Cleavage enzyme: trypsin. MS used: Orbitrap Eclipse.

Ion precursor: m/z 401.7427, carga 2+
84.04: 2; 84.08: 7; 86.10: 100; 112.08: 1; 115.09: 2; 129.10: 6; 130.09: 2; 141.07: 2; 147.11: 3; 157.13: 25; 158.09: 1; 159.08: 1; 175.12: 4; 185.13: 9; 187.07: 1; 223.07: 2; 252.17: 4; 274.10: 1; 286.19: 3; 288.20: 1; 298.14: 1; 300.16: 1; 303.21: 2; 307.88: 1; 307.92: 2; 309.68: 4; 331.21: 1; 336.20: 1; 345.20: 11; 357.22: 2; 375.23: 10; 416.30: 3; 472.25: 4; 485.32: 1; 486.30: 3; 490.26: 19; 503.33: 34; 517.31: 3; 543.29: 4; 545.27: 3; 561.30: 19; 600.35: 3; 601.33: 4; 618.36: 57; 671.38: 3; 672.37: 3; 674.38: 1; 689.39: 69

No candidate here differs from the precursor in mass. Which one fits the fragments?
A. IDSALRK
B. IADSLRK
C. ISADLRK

Answer: B

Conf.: secure
Assigned peaks:
* 147.11 = y1
* 303.21 = y2
* 416.30 = y3
* 503.33 = y4
* 252.17 = y4++
* 618.36 = y5
* 309.68 = y5++
* 689.39 = y6
* 345.20 = y6++
* 185.13 = b2
* 300.16 = b3
* 129.10 = y1-H2O
* 130.09 = y1-NH3
* 286.19 = y2-NH3
* 485.32 = y4-H2O
* 486.30 = y4-NH3
* 600.35 = y5-H2O
* 601.33 = y5-NH3
* 671.38 = y6-H2O
* 672.37 = y6-NH3
* 336.20 = y6-H2O++
* 157.13 = a2
* 159.08 = int(AD-CO)
* 187.07 = int(AD)
* 274.10 = int(ADS)
* 357.22 = int(SLR)
* 472.25 = int(DSLR)
* 84.08 = Imm-K-NH3
* 86.10 = Imm-L/I